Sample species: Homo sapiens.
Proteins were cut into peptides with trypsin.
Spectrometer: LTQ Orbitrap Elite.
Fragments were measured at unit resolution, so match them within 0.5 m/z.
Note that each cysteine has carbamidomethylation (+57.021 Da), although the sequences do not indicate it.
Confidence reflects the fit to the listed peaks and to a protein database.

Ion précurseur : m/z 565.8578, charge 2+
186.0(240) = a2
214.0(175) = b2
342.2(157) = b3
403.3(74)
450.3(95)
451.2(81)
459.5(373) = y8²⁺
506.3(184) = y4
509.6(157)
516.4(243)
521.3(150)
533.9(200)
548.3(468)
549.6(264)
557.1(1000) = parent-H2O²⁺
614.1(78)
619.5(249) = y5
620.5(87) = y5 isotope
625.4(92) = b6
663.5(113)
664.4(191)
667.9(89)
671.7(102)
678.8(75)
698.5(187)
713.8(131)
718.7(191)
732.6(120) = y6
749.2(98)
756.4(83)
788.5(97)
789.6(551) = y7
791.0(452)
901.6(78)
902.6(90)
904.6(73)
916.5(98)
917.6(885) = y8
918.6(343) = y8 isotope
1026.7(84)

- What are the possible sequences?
  NVQGIIEILK[Label:2H(4)]
How sure: 0.99